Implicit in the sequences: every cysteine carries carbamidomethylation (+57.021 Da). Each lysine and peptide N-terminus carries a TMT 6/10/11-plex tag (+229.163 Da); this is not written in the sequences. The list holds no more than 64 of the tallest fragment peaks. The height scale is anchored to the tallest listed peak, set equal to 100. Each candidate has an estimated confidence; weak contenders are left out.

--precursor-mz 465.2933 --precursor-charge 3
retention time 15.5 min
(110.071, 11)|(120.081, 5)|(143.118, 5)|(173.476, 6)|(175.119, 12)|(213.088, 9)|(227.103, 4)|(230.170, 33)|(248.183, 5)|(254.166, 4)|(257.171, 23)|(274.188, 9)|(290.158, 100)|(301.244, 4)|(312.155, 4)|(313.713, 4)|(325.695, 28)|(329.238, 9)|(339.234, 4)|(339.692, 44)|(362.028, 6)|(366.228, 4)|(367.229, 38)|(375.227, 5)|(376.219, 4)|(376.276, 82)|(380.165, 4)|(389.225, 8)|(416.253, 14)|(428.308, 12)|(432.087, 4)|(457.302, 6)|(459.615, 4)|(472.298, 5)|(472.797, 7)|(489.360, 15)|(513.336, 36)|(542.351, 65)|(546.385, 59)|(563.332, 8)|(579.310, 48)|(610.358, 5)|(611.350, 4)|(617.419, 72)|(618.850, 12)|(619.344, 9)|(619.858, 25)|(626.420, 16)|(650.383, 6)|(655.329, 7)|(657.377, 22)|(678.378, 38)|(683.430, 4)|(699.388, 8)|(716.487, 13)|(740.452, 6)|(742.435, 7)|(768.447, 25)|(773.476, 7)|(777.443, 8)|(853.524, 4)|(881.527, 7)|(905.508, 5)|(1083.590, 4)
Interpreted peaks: 110.071 -> imm H | 213.088 -> int(PD) | 230.170 -> intact tag | 290.158 -> b3 2+ | 312.155 -> int(PDV) | 339.234 -> a1 | 339.692 -> b4 2+ | 367.229 -> b1 | 376.276 -> y1 | 389.225 -> b5 2+ | 459.615 -> parent-NH3 3+ | 489.360 -> y2 | 546.385 -> y3 | 579.310 -> b3 | 617.419 -> y4 | 650.383 -> a4 | 678.378 -> b4 | 716.487 -> y5 | 777.443 -> b5 | 905.508 -> b7
Putative peptide: HPDVVAGIK
Match confidence: 99%
Modifications: only the fixed ones
Error: +6.2 ppm
Bond coverage: 7 of 8
Protein match: EF-hand domain-containing protein (CHLRE_03g197500v5, A0A2K3DYQ5)
Organism: Chlamydomonas reinhardtii
Neutral mass: 1392.858 Da
Order not shown by the fragments: P2-D3

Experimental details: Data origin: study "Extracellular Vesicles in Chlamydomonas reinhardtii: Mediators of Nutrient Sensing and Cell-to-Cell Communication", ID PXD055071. Biological source: Chlamydomonas reinhardtii. Recorded for this sample: material: extracellular vesicles from culture medium. Protease for the digest: trypsin. Instrument: Orbitrap Fusion, HCD.